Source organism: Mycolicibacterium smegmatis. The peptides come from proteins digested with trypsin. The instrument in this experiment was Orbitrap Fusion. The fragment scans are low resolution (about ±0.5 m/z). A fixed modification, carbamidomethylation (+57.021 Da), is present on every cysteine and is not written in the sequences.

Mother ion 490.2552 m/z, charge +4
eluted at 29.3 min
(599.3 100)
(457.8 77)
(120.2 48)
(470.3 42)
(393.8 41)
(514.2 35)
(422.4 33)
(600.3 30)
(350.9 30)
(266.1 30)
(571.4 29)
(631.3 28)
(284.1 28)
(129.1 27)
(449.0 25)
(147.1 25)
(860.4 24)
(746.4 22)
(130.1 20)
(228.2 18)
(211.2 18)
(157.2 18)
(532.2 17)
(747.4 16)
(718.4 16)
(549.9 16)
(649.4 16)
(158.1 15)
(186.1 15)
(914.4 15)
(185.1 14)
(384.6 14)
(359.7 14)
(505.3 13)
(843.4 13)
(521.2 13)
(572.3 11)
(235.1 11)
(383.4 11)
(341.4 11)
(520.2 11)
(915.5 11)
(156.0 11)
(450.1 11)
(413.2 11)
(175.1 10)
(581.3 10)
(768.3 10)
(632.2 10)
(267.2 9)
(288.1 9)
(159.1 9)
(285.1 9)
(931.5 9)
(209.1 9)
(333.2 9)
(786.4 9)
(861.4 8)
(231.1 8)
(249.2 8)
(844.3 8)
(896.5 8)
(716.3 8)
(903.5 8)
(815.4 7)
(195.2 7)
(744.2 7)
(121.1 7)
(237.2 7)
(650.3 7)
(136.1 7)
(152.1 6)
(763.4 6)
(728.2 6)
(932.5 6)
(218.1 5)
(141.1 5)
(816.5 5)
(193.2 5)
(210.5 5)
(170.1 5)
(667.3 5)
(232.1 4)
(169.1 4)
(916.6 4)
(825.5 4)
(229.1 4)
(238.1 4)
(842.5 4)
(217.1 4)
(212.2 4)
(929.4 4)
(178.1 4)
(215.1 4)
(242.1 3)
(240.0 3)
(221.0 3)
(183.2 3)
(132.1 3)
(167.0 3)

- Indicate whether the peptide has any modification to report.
  No modification to report.

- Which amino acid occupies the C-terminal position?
  Lysine (K)

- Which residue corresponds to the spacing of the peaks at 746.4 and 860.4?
  The spacing comes out at 114.0. That corresponds to asparagine (N), residue mass 114.0.

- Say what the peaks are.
  147.1 y1
284.1 y2
520.2 y4
649.4 y5
786.4 y6
393.8 y6++
843.4 y7
422.4 y7++
457.8 y8++
514.2 y9++
228.2 b2
341.4 b3
470.3 b4
599.3 b5
746.4 b6
860.4 b7
931.5 b8
129.1 y1-H2O
266.1 y2-H2O
631.3 y5-H2O
825.5 y7-H2O
211.2 b2-NH3
581.3 b5-H2O
842.5 b7-H2O
571.4 a5
718.4 a6
120.2 F immonium
600.3 b5 13C
632.2 y5-H2O 13C
650.3 y5 13C
844.3 y7 13C
861.4 b7 13C
932.5 b8 13C

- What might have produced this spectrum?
  ARIEEFNALAGHEHVHK (confidence 99%)

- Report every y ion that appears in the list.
  y1, y2, y4, y5, y6, y7, y8 and y9.

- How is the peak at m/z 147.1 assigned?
  m/z 147.1, ion y1, the last residue (K), charge 1+.

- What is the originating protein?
  Adenylosuccinate lyase (purB, A0R4I6), residues 82 to 98.

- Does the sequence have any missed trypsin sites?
  Yes; the enzyme missed 1, after R2.